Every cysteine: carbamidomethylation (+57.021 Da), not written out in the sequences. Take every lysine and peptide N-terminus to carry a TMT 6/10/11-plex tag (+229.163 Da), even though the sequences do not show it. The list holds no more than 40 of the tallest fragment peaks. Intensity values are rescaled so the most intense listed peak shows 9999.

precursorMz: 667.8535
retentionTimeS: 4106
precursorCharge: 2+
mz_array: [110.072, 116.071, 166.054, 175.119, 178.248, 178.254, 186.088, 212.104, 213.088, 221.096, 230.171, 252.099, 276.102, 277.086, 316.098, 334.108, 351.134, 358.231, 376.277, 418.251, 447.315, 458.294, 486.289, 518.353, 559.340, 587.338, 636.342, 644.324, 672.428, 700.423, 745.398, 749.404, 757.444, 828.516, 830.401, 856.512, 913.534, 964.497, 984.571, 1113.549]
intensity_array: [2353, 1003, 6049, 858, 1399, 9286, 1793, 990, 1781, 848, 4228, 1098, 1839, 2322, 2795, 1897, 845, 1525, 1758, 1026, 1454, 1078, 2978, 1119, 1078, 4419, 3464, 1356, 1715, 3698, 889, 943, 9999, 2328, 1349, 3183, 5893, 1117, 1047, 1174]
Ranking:
  AGQTLGVGAGQM[Oxidation] (0.99)
Modified residues: oxidation on M12; Calculated monoisotopic mass: 1333.6863 Da; Error: +4.6 ppm; Explained intensity: 60%; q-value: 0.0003; Source protein: Bifunctional purine biosynthesis protein PurH (purH, B8FP05); Location: 429-440; Species: Desulfitobacterium hafniense; Precursor neutral mass: 1333.692 Da; Termini: one end was not made by the enzyme
Peak assignments: 166.054 (y1) | 351.134 (y3) | 358.231 (b2) | 486.289 (b3) | 587.338 (b4) | 700.423 (b5) | 757.444 (b6) | 856.512 (b7) | 913.534 (b8) | 984.571 (b9) | 276.102 (y2-18) | 277.086 (y2-17) | 334.108 (y3-17) | 458.294 (a3) | 559.340 (a4) | 672.428 (a5) | 828.516 (a7) | 186.088 (int. GQ) | 230.171 (whole tag)

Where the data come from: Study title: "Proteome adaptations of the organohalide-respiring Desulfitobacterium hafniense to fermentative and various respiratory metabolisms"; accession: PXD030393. The sample derives from Desulfitobacterium hafniense DCB-2. Sample conditions: strain: DCB-2; material: cells; extract: OFF-Gel peptide fraction; fraction: 04. Proteolysis: trypsin. The peptide ions were fragmented by HCD; the mass spectrometer was Orbitrap Fusion Lumos.